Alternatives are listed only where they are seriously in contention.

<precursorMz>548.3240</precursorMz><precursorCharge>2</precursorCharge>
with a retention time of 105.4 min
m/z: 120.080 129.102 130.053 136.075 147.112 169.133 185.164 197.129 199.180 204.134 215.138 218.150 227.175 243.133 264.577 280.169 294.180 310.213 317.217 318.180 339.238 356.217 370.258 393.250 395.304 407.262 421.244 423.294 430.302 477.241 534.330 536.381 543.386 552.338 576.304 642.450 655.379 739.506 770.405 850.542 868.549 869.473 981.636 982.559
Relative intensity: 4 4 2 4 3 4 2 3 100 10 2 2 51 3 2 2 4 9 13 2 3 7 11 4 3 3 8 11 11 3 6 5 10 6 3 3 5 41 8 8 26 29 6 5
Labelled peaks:
m/z 147.112: y1+
m/z 294.180: y2+
m/z 407.262: y3+
m/z 655.379: y5+
m/z 770.405: y6+
m/z 869.473: y7+
m/z 982.559: y8+
m/z 227.175: b2+
m/z 129.102: y1-H2O+
m/z 199.180: a2+
m/z 120.080: imm(F)
Best candidate: IIVDTFLFK
ID confidence: high
Mass error: -3.8 ppm; Matched intensity: 48%; Bonds covered: 7 of 8; Precursor neutral mass: 1094.633 Da; Order taken from the database: T5-F6
Likely interfering peptide: LLEPVLLLGK, 2+, precursor 547.86. Ions: y2+ 204.134, y3+ 317.217, b3+ 356.217, y4+ 430.302, y5+ 543.386, b5+ 552.338, y6+ 642.450, y7+ 739.506, y8+ 868.549, y9+ 981.636

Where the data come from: Source species: Cricetulus griseus. Sample details: strain: CHO-K1 (monoclonal antibody producing); material: cells; medium: SFM-II; treatment: 37 °C (no shift). Peptides were produced with trypsin as the protease. The spectra come from Orbitrap Eclipse, and fragmentation was by HCD.